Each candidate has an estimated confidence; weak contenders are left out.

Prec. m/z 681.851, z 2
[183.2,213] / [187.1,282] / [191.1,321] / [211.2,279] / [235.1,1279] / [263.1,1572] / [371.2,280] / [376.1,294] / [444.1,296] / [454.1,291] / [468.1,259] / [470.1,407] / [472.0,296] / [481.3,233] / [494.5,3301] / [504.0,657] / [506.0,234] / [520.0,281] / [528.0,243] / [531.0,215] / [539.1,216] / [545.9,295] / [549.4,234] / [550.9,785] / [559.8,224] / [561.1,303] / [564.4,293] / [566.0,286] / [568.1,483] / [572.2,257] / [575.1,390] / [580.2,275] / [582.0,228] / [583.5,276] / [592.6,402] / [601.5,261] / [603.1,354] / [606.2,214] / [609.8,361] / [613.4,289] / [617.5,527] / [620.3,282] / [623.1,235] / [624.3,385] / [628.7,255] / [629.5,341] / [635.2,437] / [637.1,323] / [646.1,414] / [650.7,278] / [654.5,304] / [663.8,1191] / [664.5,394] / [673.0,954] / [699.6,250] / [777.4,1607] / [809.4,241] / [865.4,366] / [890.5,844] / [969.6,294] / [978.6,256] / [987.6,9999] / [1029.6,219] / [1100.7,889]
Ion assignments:
617.5  y5
777.4  y6
890.5  y7
987.6  y8
494.5  y8(2+)
1100.7  y9
263.1  b2
376.1  b3
969.6  y8-H2O
235.1  a2
673.0  prec-H2O(2+)
Best hit: MMIPLC(+57.02)IETVR
P(correct): 0.99
Also possible: none close
Elemental formula: C58H103N15O16S3 | Calculated mass: 1361.6869 Da | Cleavages seen: 5 of 10 | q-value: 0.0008 | Order not fixed by the main ion series: I7-R11

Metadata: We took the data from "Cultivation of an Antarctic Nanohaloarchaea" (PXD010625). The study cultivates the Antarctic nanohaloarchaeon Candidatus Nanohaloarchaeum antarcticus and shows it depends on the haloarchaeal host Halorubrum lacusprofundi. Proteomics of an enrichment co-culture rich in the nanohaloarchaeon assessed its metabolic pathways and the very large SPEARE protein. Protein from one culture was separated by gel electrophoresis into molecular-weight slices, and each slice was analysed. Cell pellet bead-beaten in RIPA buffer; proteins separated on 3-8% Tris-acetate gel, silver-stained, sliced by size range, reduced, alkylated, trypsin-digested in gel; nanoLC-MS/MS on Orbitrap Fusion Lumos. Recorded for this sample: run type: fraction series; organism: Candidatus Nanohaloarchaeum antarcticus with Halorubrum lacusprofundi (enrichment co-culture); material: cells (whole cell protein extract); extract: SDS-PAGE gel slice, in-gel trypsin digest; fraction: gel slice 175-315 kDa. The proteins had been digested by trypsin. The experiment used Orbitrap Fusion Lumos as its mass spectrometer. Expect fragment mass errors of up to 0.5 m/z.